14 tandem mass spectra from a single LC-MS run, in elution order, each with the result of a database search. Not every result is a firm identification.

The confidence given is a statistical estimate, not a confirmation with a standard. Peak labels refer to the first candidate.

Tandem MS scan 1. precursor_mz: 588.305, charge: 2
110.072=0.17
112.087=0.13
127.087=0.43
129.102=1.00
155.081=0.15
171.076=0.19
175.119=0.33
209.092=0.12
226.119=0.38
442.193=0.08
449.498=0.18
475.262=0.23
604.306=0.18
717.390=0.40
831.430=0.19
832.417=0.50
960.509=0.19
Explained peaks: 112.087 [immonium R-NH3], 175.119 [y1], 442.193 [b4-NH3], 475.262 [y4], 604.306 [y5], 717.390 [y6], 832.417 [y7], 960.509 [y8]
Best match: TNKDLQ(deam)TAQR [95%]
Elemental formula: C47H82N16O19
Source protein: Complement C3 (C3, A0A9L0RG95)
Protein's organism: Equus caballus
Order not shown by the fragments: T1-N2, T7-Q9

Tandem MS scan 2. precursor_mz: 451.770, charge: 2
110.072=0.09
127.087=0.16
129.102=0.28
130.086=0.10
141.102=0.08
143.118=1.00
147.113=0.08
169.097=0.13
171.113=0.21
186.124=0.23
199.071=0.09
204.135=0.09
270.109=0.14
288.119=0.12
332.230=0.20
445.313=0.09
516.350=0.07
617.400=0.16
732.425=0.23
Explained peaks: 129.102 [y1-H2O], 130.086 [y1-NH3], 143.118 [a2], 147.113 [y1], 171.113 [b2], 270.109 [internal DTA-H2O], 288.119 [internal DTA], 332.230 [y2], 445.313 [y3], 516.350 [y4], 617.400 [y5], 732.425 [y6]
Best match: AVDTALK(cam)K [75%]

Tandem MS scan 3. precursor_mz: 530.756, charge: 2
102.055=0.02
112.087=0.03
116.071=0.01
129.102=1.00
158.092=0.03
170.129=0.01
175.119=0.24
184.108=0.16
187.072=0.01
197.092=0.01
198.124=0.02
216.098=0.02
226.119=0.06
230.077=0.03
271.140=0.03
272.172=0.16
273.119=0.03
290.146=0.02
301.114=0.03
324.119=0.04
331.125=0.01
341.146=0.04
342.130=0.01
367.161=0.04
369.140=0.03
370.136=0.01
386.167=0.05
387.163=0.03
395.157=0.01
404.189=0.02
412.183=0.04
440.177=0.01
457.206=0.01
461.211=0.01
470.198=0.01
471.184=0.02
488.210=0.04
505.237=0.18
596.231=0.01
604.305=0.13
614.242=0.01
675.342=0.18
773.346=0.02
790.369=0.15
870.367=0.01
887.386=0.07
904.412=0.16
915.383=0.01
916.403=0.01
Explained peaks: 112.087 [immonium R-NH3], 129.102 [a1], 158.092 [y1-NH3], 175.119 [y1], 187.072 [internal DA], 216.098 [internal TN], 230.077 [internal ND], 271.140 [b2], 273.119 [y2-NH3], 290.146 [y2], 301.114 [internal NDA], 331.125 [internal TND], 369.140 [b3-NH3], 386.167 [b3], 387.163 [y3-NH3], 404.189 [y3], 440.177 [b4-NH3], 457.206 [b4], 488.210 [y4-NH3], 505.237 [y4], 604.305 [y5], 675.342 [y6], 773.346 [y7-NH3], 790.369 [y7], 887.386 [y8-NH3], 904.412 [y8]
Best match: (cam)-VNDAVTNDR [85%]
Elemental formula: C41H69N15O18
Order not shown by the fragments: none

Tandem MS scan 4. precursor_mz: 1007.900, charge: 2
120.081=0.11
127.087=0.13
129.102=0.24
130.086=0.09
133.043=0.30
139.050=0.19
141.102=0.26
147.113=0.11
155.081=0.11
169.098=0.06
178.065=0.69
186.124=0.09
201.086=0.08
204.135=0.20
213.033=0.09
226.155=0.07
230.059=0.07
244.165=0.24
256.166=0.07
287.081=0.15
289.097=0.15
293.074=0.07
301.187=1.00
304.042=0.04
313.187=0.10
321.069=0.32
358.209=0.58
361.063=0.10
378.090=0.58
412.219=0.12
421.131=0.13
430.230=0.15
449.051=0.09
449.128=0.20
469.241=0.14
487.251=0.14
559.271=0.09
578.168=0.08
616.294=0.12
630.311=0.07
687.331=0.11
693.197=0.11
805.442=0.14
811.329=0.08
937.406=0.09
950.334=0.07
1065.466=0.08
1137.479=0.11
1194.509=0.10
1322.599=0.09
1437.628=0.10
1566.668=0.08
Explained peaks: 120.081 [immonium F], 127.087 [internal GP-CO], 129.102 [y1-H2O], 130.086 [y1-NH3], 133.043 [a1], 147.113 [y1], 155.081 [internal GP], 201.086 [internal AE], 226.155 [y2-H2O], 244.165 [y2], 289.097 [internal C(cam)GA], 293.074 [a2], 301.187 [y3], 321.069 [b2], 378.090 [b3], 412.219 [y4-H2O], 421.131 [a4], 430.230 [y4], 449.128 [b4], 578.168 [b5], 616.294 [y5], 687.331 [y6], 693.197 [b6], 950.334 [b8], 1065.466 [y9], 1194.509 [y10], 1322.599 [y11], 1437.628 [y12], 1566.668 [y13]
Best match: C(cam)C(cam)GAEDKEAC(cam)FAE(cam)EGPK [35%]; alternatively C(cam)C(cam)GAEDKEAC(cam)FAEE(cam)GPK [30%]
Too few site-determining ions to place the modification firmly.

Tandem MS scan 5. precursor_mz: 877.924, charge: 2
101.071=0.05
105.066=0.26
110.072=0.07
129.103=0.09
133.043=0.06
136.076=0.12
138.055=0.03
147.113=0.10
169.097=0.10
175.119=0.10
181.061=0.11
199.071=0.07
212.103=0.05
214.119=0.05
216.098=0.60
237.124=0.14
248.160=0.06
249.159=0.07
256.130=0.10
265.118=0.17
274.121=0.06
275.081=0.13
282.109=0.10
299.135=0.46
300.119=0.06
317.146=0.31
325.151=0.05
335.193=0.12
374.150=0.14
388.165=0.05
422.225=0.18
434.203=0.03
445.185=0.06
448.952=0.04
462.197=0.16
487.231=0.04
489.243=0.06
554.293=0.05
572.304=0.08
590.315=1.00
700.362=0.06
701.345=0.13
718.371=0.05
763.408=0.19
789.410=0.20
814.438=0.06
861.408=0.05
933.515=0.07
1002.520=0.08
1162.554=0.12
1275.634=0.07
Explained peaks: 101.071 [immonium Q], 129.103 [y1-H2O], 133.043 [immonium C(cam)], 136.076 [immonium Y], 147.113 [y1], 169.097 [internal PA], 199.071 [b2-NH3], 214.119 [internal NV], 216.098 [b2], 237.124 [internal TY-CO], 248.160 [y2], 256.130 [internal PAS], 265.118 [internal TY], 274.121 [internal IC(cam)], 275.081 [internal C(cam)N], 299.135 [b3-H2O], 300.119 [b3-NH3], 317.146 [b3], 335.193 [y3], 374.150 [internal C(cam)NV], 388.165 [internal IC(cam)N], 422.225 [y4], 445.185 [internal C(cam)NVA], 462.197 [b4-H2O], 487.231 [internal IC(cam)NV], 572.304 [y6-H2O], 590.315 [y6], 700.362 [y7-H2O], 701.345 [y7-NH3], 718.371 [y7], 789.410 [y8], 1002.520 [y10], 1162.554 [y11], 1275.634 [y12]
Best match: SQTYIC(cam)NVAQPASSTK [75%]

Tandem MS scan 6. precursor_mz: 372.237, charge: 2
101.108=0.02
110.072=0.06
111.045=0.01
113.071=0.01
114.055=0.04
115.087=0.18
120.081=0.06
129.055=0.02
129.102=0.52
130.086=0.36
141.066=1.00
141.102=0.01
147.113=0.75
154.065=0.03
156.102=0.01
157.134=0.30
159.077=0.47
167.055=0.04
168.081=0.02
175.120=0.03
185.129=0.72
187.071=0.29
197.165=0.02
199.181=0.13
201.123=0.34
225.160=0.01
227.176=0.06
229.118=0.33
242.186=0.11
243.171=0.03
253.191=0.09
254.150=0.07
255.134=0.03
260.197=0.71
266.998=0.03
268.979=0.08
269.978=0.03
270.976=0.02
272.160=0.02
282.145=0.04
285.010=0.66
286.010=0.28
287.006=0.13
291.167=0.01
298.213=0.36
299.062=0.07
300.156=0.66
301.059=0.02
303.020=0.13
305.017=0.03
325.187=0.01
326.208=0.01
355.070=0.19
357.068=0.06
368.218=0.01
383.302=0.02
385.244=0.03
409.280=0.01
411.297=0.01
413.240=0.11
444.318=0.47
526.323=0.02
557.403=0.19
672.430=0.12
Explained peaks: 101.108 [immonium K], 129.102 [y1-H2O], 130.086 [y1-NH3], 147.113 [y1], 242.186 [y2-H2O], 243.171 [y2-NH3], 260.197 [y2], 272.160 [a3], 282.145 [b3-H2O], 298.213 [internal IAI], 300.156 [b3], 385.244 [a4], 413.240 [b4], 444.318 [y4]
Best match: GLEIAIK [55%]; alternatively ADIALLK [20%]
More than one sequence is compatible with the scan.

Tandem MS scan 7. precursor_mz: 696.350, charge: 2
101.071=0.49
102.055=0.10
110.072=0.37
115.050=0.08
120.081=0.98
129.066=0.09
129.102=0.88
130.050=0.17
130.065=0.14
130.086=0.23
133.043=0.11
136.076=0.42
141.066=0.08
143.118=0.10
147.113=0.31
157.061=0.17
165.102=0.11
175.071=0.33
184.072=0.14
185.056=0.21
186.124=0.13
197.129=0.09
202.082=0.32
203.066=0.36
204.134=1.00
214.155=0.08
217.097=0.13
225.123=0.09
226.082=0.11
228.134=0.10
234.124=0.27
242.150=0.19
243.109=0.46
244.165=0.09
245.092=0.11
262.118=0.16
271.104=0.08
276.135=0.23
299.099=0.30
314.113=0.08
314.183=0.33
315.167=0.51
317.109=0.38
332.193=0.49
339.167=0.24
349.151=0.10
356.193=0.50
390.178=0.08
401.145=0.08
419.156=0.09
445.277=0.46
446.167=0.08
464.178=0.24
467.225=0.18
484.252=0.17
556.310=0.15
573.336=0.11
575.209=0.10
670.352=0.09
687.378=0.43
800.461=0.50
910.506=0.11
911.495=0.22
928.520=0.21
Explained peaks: 101.071 [immonium Q], 115.050 [b1], 120.081 [immonium F], 129.102 [y1-H2O], 130.086 [y1-NH3], 147.113 [y1], 175.071 [internal SD-CO], 184.072 [b2-H2O], 185.056 [internal SD-H2O], 186.124 [y2-H2O], 202.082 [b2], 203.066 [internal SD], 204.134 [y2], 214.155 [internal QL-CO], 228.134 [internal LN], 242.150 [internal QL], 243.109 [internal NQ], 276.135 [internal FQ], 299.099 [b3-H2O], 314.183 [y3-H2O], 315.167 [y3-NH3], 317.109 [b3], 332.193 [y3], 356.193 [internal QLN], 445.277 [y4], 446.167 [b4-H2O], 464.178 [b4], 484.252 [internal QLNQ], 556.310 [y5-NH3], 573.336 [y5], 575.209 [b5-NH3], 670.352 [y6-NH3], 687.378 [y6], 800.461 [y7], 911.495 [y8-NH3], 928.520 [y8]
Best match: (carb)-ASDFQLNQLQGK [85%]
Elemental formula: C59H94N18O21
Source protein: Serotransferrin (TF, A0A5F5PPA5)
Protein's organism: Equus caballus
Order not shown by the fragments: none

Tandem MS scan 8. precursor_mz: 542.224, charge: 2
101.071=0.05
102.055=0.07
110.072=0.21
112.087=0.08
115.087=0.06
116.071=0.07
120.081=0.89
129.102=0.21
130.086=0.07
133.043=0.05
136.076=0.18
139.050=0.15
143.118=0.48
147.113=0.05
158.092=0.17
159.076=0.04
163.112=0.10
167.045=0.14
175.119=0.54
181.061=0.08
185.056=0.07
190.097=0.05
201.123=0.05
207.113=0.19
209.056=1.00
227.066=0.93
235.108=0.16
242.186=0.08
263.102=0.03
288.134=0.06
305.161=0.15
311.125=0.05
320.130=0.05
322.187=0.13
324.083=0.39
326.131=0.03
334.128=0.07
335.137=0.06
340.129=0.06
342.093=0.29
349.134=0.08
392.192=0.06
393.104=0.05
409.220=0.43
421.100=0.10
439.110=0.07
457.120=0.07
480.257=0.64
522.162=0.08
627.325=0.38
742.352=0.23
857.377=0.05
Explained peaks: 102.055 [a1], 112.087 [immonium R-NH3], 120.081 [immonium F], 158.092 [y1-NH3], 159.076 [internal AS], 175.119 [y1], 207.113 [internal SF-CO], 209.056 [b2-H2O], 227.066 [b2], 235.108 [internal SF], 263.102 [internal DF], 305.161 [y2-NH3], 322.187 [y2], 324.083 [b3-H2O], 342.093 [b3], 392.192 [y3-NH3], 409.220 [y3], 439.110 [b4-H2O], 457.120 [b4], 480.257 [y4], 627.325 [y5], 742.352 [y6], 857.377 [y7]
Best match: EN(-nh3)DDFASFR [75%]

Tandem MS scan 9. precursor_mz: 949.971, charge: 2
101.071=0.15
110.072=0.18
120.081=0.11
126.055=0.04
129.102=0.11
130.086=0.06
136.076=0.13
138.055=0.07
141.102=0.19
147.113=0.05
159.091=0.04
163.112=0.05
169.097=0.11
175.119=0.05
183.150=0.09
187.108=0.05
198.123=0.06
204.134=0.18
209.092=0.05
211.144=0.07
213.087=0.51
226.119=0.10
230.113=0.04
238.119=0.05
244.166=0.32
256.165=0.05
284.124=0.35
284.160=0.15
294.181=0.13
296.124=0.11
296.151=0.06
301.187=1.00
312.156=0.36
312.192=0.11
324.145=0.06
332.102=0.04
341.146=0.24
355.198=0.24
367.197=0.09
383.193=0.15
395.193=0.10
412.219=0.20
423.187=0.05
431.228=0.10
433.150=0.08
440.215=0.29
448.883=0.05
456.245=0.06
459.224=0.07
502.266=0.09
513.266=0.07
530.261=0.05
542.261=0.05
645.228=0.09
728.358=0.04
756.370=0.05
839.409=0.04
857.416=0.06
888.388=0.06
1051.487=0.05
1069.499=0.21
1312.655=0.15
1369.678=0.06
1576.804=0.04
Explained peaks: 101.071 [a1], 120.081 [immonium F], 129.102 [y1-H2O], 130.086 [y1-NH3], 147.113 [y1], 198.123 [a2], 226.119 [b2], 244.166 [y2], 294.181 [internal PLT-H2O], 312.156 [internal PDV], 312.192 [internal PLT], 332.102 [internal C(cam)GN], 341.146 [b3], 412.219 [a4], 433.150 [internal C(cam)GNT], 440.215 [b4], 456.245 [y4], 459.224 [internal PDVF], 728.358 [y7], 888.388 [y8], 1312.655 [y12]
Best match: (cam)-APDVFPLTIC(cam)GNTPDPK [60%]; alternatively APD(cam)VFPLTIC(cam)GNTPDPK [10%]
Too few site-determining ions to place the modification firmly.

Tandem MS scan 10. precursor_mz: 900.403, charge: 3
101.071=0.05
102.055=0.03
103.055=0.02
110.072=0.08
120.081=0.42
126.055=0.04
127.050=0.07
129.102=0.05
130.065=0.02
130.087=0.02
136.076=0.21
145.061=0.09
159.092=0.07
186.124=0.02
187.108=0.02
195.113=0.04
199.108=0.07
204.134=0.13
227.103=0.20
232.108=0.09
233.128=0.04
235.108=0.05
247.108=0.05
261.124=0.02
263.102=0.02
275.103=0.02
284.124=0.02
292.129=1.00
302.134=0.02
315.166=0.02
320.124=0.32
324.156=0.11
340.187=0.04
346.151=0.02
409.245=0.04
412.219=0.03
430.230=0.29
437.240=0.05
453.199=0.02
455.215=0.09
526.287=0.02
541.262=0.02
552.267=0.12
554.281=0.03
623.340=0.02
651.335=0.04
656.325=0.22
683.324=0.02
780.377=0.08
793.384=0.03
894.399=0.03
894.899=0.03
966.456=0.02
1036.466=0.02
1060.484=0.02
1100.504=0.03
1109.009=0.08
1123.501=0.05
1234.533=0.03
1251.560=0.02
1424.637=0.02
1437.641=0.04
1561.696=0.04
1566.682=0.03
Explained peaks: 101.071 [immonium Q], 102.055 [immonium E], 110.072 [immonium H], 120.081 [immonium F], 129.102 [y1-H2O], 130.087 [y1-NH3], 136.076 [immonium Y], 145.061 [a1], 159.092 [immonium W], 186.124 [y2-H2O], 187.108 [y2-NH3], 195.113 [internal PP], 199.108 [internal PE-CO], 204.134 [y2], 227.103 [internal PE], 233.128 [internal YP-CO], 261.124 [internal YP], 284.124 [internal PEG], 292.129 [a2], 315.166 [y3-H2O], 320.124 [b2], 324.156 [internal PPE], 340.187 [internal PEI], 412.219 [y4-H2O], 430.230 [y4], 437.240 [internal PPEI], 453.199 [y8-NH3^2], 455.215 [internal PEID], 541.262 [y5-H2O], 552.267 [internal PPEID], 554.281 [internal PEIDV], 651.335 [internal PPEIDV], 656.325 [y6], 683.324 [internal PEIDVE], 793.384 [y7], 894.399 [precursor-H2O^3], 1036.466 [y9], 1060.484 [y18^2], 1100.504 [y19-NH3^2], 1109.009 [y19^2], 1123.501 [y10], 1234.533 [y11-NH3], 1251.560 [y11], 1437.641 [y12], 1566.682 [y13]
Best match: (cam)-DFYPPEIDVEWQSNEHPEPEGK [65%]; alternatively D(cam)FYPPEIDVEWQSNEHPEPEGK [10%]
Too few site-determining ions to place the modification firmly.

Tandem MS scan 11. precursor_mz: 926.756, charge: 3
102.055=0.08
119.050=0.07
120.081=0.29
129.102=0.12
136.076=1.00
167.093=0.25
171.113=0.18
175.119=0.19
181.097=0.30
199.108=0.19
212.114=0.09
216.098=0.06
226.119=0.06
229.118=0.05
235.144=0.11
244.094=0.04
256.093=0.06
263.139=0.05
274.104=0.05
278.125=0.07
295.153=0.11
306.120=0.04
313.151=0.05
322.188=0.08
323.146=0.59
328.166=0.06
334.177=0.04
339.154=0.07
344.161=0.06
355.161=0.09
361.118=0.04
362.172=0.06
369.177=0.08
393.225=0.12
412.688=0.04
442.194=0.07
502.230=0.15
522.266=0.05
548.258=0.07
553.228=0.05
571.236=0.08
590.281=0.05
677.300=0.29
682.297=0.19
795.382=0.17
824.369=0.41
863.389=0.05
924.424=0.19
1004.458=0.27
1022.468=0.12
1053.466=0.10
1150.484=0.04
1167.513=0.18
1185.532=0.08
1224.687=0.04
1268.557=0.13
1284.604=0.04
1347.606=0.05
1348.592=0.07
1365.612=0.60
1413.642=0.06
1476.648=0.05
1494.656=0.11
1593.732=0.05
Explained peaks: 102.055 [immonium E], 120.081 [immonium F], 136.076 [immonium Y], 167.093 [a1], 171.113 [internal PT-CO], 175.119 [y1], 181.097 [internal PT-H2O], 199.108 [internal PT], 216.098 [internal TN], 226.119 [internal QP], 229.118 [internal VE], 235.144 [internal YV-CO], 244.094 [internal NE], 263.139 [internal YV], 295.153 [a2], 306.120 [b2-NH3], 313.151 [internal PTN], 322.188 [y2], 323.146 [b2], 339.154 [b5^2], 344.161 [internal PTY-H2O], 355.161 [internal PQE], 361.118 [internal C(cam)EA], 362.172 [internal PTY], 393.225 [y3], 412.688 [b6^2], 442.194 [internal EPTN], 502.230 [internal PQEF], 522.266 [y4], 548.258 [b4], 571.236 [internal PTNEE], 590.281 [internal PTYVE], 677.300 [b5], 682.297 [y5], 795.382 [y6], 824.369 [b6], 863.389 [b14^2], 924.424 [y7], 1004.458 [b8-H2O], 1022.468 [b8], 1053.466 [y8], 1150.484 [y9-NH3], 1167.513 [y9], 1185.532 [b9], 1268.557 [y10], 1284.604 [b10], 1347.606 [y11-H2O], 1348.592 [y11-NH3], 1365.612 [y11], 1413.642 [b11], 1476.648 [y12-H2O], 1494.656 [y12], 1593.732 [y13]
Best match: (cam)-HQPQEFPTYVEPTNEEIC(cam)EAFR [35%]; alternatively H(cam)QPQEFPTYVEPTNEEIC(cam)EAFR [35%]
Too few site-determining ions to place the modification firmly.

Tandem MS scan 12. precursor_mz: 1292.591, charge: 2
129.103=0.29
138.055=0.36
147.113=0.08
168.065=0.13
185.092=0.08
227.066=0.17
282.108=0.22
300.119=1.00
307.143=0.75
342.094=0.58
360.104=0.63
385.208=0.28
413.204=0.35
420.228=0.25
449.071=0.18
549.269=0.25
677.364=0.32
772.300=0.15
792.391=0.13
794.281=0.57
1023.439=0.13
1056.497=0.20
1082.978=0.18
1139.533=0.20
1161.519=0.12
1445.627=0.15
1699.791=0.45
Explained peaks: 129.103 [y1-H2O], 147.113 [y1], 185.092 [internal PS], 227.066 [b2-H2O], 282.108 [internal PSD-H2O], 300.119 [internal PSD], 307.143 [y2], 342.094 [b3-H2O], 360.104 [b3], 413.204 [internal DLPS], 420.228 [y3], 549.269 [y4], 677.364 [y5], 772.300 [b7], 792.391 [y6], 1056.497 [y19^2], 1082.978 [b20^2], 1139.533 [y9], 1445.627 [b14], 1699.791 [y15]
Best match: EDDLPSDLPALAADFAEDKEIC(cam)K plus a sodium ion in place of a proton (+21.982 Da), site not determined [90%]
Source protein: Albumin (ALB, P35747)
Protein's organism: Equus caballus

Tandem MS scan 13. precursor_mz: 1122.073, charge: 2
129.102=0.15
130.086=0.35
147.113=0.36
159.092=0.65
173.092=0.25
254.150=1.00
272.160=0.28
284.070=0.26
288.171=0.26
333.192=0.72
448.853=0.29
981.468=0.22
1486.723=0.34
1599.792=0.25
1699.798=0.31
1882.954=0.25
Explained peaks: 129.102 [y1-H2O], 130.086 [y1-NH3], 147.113 [y1], 159.092 [immonium W], 173.092 [b2], 254.150 [b3-H2O], 272.160 [b3], 333.192 [y2], 981.468 [b9], 1486.723 [y13], 1599.792 [y14]
Best match: ATVVC(cam)LISDFSPSGLEVIWK plus a sodium ion in place of a proton (+21.982 Da), site not determined [40%]

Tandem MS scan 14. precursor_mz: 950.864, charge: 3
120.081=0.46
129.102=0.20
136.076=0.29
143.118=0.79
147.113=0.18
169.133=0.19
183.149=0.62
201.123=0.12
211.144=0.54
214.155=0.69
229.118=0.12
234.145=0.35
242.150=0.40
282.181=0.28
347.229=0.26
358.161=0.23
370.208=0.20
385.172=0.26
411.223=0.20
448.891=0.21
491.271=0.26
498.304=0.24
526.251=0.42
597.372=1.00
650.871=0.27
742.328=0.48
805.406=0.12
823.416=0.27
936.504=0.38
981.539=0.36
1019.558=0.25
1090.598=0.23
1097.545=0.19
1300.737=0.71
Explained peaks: 129.102 [y1-H2O], 143.118 [a1], 147.113 [y1], 183.149 [internal LP-CO], 201.123 [internal LS], 211.144 [internal LP], 214.155 [a2], 229.118 [internal DL], 234.145 [y2], 242.150 [b2], 282.181 [internal PLA], 347.229 [y3], 358.161 [internal DLE], 370.208 [b3], 385.172 [internal PTAD], 411.223 [internal PLAE], 491.271 [b9^2], 498.304 [b4], 526.251 [internal PLAED], 597.372 [b5], 650.871 [y12^2], 981.539 [b9], 1019.558 [y9], 1090.598 [y10], 1300.737 [y12]
Best match: (cam)-LAQKVPTADLEDVLPLAEDITTILSK [40%]

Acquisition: This sample is of Equus caballus origin. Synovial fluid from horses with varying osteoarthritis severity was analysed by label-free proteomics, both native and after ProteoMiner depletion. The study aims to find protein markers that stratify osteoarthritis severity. Conditions of this sample: material: synovial fluid; extract: native (no depletion). Enzyme used for proteolysis: trypsin. MS instrument: Q Exactive.